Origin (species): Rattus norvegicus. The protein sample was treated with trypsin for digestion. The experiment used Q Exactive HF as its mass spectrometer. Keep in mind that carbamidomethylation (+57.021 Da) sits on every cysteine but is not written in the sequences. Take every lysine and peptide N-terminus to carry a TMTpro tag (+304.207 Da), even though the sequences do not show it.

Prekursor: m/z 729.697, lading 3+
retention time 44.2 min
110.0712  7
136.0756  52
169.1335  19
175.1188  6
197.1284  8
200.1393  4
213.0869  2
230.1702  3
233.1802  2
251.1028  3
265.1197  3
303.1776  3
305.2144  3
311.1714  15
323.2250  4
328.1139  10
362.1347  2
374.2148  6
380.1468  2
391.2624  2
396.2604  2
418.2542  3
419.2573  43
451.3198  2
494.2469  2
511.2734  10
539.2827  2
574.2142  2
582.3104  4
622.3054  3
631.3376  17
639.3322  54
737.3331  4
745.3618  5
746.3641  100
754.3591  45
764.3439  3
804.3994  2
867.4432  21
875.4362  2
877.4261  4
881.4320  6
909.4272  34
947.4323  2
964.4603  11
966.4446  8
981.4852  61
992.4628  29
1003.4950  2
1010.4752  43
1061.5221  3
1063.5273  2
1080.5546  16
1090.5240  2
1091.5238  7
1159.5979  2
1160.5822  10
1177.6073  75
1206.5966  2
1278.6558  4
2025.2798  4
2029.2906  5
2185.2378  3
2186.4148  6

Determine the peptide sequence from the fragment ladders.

Precursor (3+) at m/z 729.697: neutral mass 2186.069 Da.

y ladder, read from the C-terminal end, beginning with water plus a proton (19.018):
y1 175.1188: +156.1010 = R
y2 303.1776: +128.0588 = Q
y3 374.2148: +71.0372 = A
y4 511.2734: +137.0586 = H
y5 582.3104: +71.0370 = A
y6 639.3322: +57.0218 = G
y7 754.3591: +115.0269 = D
y8 867.4432: +113.0841 = L/I
y9 981.4852: +114.0420 = N
y10 1080.5546: +99.0694 = V
y11 1177.6073: +97.0527 = P
y12 1278.6558: +101.0485 = T
Remainder from the last y ion to MH+: 908.42 = an unassigned stretch

b series, N-terminal end first, starting from the mass of a proton (1.007):
b1 419.2573: +418.2500 = N with the terminal +304.21
b3 631.3376: +212.0803 = tentatively D + P, order unknown
b4 746.3641: +115.0265 = D
b5 909.4272: +163.0631 = Y
b6 1010.4752: +101.0480 = T
b8 1206.5966: +196.1214 = tentatively P + V, order unknown

These singly charged ions give only part of the sequence: N(212.0803 Da)DYTPVNLDGAHAQR. Mass does not tell L from I, so L stands for either.

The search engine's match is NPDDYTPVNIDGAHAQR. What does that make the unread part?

212.0803: PD, 212.080 by calculation
The whole peptide comes to 2186.068 Da, against 2186.069 measured.

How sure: 99%
Fragment annotation: b4 at 746.3641 | y11 at 1177.6073 | y9 at 981.4852 | y6 at 639.3322 | imm Y at 136.0756 | y7 at 754.3591 | b1 at 419.2573 | b6 at 1010.4752 | b5 at 909.4272 | b6-H2O at 992.4628 | y8 at 867.4432 | int(PV-CO) at 169.1335 | b3 at 631.3376 | y10 at 1080.5546 | int(PVN) at 311.1714 | y9-NH3 at 964.4603 | int(PDD) at 328.1139 | y11-NH3 at 1160.5822 | y4 at 511.2734 | int(PV) at 197.1284 | imm H at 110.0712 | y1 at 175.1188 | y3 at 374.2148 | a5 at 881.4320 | y12 at 1278.6558 | y7-NH3 at 737.3331 | y5 at 582.3104 | whole tag at 305.2144 | y6-NH3 at 622.3054 | y2 at 303.1776 | int(YT) at 265.1197 | int(DYT) at 380.1468 | a1 at 391.2624 | int(PD) at 213.0869 | y11-H2O at 1159.5979 | b8 at 1206.5966 | y4-NH3 at 494.2469 | y10-NH3 at 1063.5273 | int(PVNID) at 539.2827 | int(DYT-H2O) at 362.1347